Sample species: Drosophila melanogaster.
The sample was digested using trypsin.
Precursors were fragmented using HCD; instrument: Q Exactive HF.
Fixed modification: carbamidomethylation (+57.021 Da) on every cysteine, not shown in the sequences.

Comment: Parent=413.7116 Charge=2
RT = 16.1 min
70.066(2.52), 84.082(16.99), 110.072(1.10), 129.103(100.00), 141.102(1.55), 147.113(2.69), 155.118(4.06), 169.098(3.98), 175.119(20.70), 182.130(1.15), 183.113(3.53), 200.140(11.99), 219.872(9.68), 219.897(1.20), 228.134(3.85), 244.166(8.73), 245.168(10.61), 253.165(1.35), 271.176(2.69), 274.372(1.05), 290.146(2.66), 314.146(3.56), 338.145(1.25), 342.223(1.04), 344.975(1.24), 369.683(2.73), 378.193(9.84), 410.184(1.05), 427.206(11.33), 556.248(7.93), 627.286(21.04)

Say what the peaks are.
84.08  K-17 immonium
110.07  H immonium
175.12  y1
182.13  b2-18
183.11  b2-17
200.14  b2
253.17  b3-18
271.18  b3
290.15  y2
314.15  y5^2
338.15  AEH internal
369.68  y6-17^2
378.19  y6^2
427.21  y3
556.25  y4
627.29  y5

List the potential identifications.
AKAEHDR
P(correct): 99%

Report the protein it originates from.
Myosin heavy chain, muscle (Mhc, P05661), residues 1214 to 1220; number of other genes with the same peptide: 3.

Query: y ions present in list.
y1, y2, y3, y4, y5 and y6.

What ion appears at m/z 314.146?
m/z 314.146, ion y5^2, the last 5 residues (AEHDR), charge 2+.